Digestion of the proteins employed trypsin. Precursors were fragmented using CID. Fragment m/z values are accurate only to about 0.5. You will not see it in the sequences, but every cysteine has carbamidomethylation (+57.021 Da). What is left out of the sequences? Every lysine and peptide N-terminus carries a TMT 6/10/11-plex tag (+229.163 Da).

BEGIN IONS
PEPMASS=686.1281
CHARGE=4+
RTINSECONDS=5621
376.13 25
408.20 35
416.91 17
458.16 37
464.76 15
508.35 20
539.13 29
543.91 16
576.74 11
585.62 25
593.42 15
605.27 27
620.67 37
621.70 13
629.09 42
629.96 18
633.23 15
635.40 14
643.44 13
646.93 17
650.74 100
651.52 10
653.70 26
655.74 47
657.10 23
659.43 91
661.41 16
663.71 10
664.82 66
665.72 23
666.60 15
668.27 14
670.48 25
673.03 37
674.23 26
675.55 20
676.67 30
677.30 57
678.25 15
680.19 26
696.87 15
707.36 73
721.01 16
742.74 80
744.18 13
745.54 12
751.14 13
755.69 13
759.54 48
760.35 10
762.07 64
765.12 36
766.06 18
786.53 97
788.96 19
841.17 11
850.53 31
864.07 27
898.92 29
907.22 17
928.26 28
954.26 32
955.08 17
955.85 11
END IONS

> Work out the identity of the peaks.
y4	458.16
y5++	408.20
y10++	650.74
y11++	707.36
y12++	742.74
y13++	786.53
y14++	850.53
b5	765.12
b6	928.26
b10++	664.82
b14++	864.07
b10-H2O++	655.74
b5 13C	766.06

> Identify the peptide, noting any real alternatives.
TVTSFYNQSAIDVAAEKPSVR - very high

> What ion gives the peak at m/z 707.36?
The peak at m/z 707.36 belongs to y11++, i.e. the last 11 residues (IDVAAEKPSVR), charge 2+.

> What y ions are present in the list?
y4, y5, y10, y11, y12, y13 and y14.

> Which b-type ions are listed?
b5, b6, b10 and b14.

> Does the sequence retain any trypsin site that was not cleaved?
Missed sites: 0.